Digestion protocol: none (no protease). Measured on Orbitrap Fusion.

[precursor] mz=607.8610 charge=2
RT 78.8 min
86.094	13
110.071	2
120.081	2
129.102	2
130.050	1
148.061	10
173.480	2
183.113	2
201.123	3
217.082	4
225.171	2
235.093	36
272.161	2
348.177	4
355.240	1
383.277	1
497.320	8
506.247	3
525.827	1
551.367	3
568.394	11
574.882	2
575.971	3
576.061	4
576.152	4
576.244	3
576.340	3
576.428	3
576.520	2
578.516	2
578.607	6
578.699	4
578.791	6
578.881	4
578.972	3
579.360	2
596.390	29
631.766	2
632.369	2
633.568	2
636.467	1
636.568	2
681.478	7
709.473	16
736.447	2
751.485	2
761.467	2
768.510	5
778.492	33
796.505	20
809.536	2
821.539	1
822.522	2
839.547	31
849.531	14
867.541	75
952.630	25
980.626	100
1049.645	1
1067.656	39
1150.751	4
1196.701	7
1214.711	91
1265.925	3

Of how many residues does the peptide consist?
Length: 12 residues.

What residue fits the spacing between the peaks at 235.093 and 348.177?
Between the peaks lies a gap of 113.084, matching leucine or isoleucine (L/I), for which the residue mass is 113.084.

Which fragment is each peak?
130.050: y1-H2O+ | 148.061: y1+ | 183.113: int. IS-H2O | 201.123: int. IS | 217.082: y2-H2O+ | 235.093: y2+ | 272.161: int. ISA | 348.177: y3+ | 355.240: b7++ | 383.277: b3+ | 497.320: b5+ | 506.247: y5+ | 568.394: a6+ | 579.360: b6-NH3+ | 596.390: b6+ | 681.478: a7+ | 709.473: b7+ | 768.510: a8+ | 778.492: b8-H2O+ | 796.505: b8+ | 839.547: a9+ | 849.531: b9-H2O+ | 867.541: b9+ | 952.630: a10+ | 980.626: b10+ | 1049.645: b11-H2O+ | 1067.656: b11+ | 1214.711: prec+

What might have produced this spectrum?
RILGGVISAISE (prob. 99%)

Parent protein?
Calpain small subunit 1 (CAPNS1, P04632), residues 60 to 71.

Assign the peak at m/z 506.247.
Peak m/z 506.247 -> y5+: the last 5 residues (SAISE), charge 1+.

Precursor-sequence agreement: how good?
The theoretical m/z is 607.8588, which gives an error of +3.6 ppm.

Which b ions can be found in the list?
b3, b5, b6, b7, b8, b9, b10 and b11.